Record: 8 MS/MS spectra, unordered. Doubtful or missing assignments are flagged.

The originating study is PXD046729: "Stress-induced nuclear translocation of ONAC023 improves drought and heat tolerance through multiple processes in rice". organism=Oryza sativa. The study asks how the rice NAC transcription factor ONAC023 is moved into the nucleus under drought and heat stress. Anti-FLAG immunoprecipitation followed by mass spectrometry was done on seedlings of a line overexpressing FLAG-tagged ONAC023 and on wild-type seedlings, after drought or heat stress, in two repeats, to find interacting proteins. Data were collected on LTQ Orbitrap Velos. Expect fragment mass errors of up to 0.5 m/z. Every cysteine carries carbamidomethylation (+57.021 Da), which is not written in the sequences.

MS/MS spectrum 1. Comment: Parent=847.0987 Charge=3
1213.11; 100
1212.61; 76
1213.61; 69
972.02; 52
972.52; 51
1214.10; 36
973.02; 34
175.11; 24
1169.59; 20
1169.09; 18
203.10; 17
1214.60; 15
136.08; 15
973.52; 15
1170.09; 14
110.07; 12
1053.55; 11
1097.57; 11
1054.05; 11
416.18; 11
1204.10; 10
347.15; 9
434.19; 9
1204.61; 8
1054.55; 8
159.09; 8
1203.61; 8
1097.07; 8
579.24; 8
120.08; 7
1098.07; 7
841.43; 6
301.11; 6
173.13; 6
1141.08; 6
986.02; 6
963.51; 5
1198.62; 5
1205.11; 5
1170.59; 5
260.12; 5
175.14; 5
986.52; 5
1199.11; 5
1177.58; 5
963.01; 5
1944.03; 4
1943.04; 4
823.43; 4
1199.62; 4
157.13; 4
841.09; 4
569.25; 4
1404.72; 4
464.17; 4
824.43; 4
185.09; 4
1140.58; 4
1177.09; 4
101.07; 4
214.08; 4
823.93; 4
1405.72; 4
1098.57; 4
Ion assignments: none made
Top hit: unidentified

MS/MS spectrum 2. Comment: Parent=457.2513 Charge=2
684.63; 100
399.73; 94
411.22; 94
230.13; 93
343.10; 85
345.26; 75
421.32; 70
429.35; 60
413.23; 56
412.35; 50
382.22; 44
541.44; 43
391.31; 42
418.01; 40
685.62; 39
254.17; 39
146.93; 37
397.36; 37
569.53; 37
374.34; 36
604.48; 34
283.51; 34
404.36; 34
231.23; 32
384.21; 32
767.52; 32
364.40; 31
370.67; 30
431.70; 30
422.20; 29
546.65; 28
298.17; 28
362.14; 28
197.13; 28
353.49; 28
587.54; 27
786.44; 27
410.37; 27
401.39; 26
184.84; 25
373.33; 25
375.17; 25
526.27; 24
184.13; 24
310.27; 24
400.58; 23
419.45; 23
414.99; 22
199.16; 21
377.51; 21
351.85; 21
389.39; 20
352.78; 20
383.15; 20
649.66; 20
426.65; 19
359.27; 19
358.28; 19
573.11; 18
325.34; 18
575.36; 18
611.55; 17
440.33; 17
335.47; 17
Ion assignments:
146.93 y1 +K
604.48 y5
310.27 b2 +KT[+79.9663]
767.52 b6
325.34 b3-H3PO4
Top hit: KT[+79.9663]IRSTK (confidence 0.50); or KTIRST[+79.9663]K (confidence 0.15); or KTIRS[+79.9663]TK (confidence 0.10)
Same sequence; the site is what is uncertain.

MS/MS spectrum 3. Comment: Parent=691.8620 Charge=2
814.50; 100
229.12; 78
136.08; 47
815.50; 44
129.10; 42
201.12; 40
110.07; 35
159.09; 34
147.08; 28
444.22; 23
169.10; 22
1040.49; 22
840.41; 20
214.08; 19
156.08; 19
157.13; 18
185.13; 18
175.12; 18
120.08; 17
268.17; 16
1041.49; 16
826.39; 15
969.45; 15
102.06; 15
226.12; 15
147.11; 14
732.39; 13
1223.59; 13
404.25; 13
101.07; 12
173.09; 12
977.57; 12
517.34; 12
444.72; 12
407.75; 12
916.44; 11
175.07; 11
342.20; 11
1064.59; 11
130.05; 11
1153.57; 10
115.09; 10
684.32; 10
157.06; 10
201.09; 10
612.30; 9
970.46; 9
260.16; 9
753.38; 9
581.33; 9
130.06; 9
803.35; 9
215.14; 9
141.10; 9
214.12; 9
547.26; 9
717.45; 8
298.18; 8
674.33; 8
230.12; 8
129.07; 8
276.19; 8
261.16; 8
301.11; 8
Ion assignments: none made
Top hit: none found

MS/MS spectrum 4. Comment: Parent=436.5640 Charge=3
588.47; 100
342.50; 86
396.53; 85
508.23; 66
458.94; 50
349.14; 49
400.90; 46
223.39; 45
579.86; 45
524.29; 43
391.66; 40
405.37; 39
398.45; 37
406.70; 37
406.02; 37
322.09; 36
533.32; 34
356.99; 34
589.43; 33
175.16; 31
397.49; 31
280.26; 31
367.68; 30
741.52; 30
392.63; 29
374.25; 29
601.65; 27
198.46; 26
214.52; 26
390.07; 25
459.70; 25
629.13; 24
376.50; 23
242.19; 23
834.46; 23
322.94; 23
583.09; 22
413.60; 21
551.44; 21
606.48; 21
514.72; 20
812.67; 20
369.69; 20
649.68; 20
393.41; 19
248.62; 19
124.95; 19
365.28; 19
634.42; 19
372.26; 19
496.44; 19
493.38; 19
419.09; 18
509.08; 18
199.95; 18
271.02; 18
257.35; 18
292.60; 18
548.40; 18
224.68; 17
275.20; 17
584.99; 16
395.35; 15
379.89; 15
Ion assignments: none made
Top hit: no confident match

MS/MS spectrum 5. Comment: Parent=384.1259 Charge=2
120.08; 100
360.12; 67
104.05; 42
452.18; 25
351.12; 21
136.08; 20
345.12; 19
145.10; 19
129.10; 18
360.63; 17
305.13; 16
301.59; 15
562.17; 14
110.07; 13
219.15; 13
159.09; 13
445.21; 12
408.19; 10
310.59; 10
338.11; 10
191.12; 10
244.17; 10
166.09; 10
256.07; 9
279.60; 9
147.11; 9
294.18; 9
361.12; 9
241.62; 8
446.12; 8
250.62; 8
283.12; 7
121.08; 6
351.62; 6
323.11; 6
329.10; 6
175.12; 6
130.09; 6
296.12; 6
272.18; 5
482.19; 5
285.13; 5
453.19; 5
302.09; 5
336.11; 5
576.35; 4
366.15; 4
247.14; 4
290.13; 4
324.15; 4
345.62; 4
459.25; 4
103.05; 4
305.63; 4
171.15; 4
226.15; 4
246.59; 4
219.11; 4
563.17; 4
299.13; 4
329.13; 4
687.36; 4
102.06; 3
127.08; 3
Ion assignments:
166.09 y1 +F
294.18 y3 +GA
351.12 y4 +G
219.15 y2-H2O
283.12 b2-H2O
120.08 immonium F
Top hit: Y[+79.9663]GDGGAF picked at isotope +1 (confidence 0.85)
Calculated mass: 765.2371 Da
Share of listed intensity explained: 22%

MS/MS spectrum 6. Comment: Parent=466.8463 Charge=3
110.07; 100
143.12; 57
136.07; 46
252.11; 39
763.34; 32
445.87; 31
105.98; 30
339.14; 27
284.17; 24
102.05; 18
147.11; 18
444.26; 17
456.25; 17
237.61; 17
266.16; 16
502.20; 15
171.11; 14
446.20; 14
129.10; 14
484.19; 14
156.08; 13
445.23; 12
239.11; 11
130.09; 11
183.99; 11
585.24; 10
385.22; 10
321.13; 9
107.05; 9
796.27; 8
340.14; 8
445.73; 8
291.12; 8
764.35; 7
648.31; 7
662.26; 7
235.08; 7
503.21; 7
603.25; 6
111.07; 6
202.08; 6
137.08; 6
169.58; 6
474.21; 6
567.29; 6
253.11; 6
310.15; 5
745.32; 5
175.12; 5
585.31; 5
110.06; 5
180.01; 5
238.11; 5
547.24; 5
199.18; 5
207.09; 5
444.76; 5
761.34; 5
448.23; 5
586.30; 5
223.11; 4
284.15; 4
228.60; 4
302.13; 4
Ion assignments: none made
Top hit: no confident match

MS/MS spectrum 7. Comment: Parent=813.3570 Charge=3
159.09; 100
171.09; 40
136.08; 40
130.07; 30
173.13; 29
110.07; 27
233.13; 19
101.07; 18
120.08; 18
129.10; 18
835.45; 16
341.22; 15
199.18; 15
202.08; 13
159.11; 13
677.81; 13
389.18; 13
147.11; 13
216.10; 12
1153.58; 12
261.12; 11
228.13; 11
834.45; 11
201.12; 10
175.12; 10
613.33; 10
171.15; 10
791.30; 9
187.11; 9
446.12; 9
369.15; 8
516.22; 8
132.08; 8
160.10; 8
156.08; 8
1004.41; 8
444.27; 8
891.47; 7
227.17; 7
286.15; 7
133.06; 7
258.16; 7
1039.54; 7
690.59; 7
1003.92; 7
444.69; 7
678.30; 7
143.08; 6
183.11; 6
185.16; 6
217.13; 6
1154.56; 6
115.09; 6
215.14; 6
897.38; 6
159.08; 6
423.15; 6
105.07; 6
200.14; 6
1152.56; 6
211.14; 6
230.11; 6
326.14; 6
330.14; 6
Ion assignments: none made
Top hit: no reliable match

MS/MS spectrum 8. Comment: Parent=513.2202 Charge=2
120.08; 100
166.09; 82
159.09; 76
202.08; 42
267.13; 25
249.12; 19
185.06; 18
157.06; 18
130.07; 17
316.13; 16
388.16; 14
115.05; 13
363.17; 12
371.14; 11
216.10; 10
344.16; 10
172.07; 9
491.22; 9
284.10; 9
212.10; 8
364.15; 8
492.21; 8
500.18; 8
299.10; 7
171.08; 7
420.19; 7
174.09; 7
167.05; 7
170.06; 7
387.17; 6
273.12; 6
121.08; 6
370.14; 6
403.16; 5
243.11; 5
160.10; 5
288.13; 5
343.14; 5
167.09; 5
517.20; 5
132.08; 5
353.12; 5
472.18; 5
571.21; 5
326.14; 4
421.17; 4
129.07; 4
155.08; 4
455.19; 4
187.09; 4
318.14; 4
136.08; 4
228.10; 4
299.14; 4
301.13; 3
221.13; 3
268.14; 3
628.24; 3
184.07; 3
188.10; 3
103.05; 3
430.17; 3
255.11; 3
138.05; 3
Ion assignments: none made
Top hit: none found